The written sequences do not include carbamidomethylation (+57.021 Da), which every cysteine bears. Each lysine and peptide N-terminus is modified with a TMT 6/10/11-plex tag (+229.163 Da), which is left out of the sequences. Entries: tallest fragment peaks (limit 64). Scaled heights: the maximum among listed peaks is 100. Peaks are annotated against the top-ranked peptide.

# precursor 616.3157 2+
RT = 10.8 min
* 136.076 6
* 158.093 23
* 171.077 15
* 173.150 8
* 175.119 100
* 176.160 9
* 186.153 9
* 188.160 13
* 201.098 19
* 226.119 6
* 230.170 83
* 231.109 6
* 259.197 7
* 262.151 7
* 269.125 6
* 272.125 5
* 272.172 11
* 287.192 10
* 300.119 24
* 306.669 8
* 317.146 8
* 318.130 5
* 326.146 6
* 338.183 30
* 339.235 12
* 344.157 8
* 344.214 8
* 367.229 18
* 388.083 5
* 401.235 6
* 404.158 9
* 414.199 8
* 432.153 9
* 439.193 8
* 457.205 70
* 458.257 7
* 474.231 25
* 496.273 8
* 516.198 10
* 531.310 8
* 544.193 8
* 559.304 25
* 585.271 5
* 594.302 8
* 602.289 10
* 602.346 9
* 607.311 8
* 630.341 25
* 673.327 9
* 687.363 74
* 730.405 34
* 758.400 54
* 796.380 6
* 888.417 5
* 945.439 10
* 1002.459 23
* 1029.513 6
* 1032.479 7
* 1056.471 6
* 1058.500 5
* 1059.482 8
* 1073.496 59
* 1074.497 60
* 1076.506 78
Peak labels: 158.093 y1-NH3 | 171.077 int(P[+15.9949]G) | 175.119 y1 | 230.170 whole tag | 259.197 a1 | 287.192 b1 | 300.119 int(P[+15.9949]GE) | 344.157 y3-NH3 | 344.214 b2 | 401.235 b3 | 457.205 y4-NH3 | 458.257 b4 | 474.231 y4 | 531.310 a5 | 559.304 b5 | 602.289 y6 | 602.346 a6 | 607.311 prec-H2O 2+ | 630.341 b6 | 673.327 y7 | 687.363 b7 | 730.405 a8 | 758.400 b8 | 888.417 y10 | 945.439 y11
Suggested sequence: GGGGTAGAP[+15.9949]GER (likely)

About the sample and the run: The sample material stems from Mus musculus. Experimental condition: material: spinal cord, Triton X-100 insoluble fraction; extract: 0.5% Triton X-100 insoluble fraction. The peptides result from digestion with trypsin. Spectrometer: Orbitrap Fusion Lumos.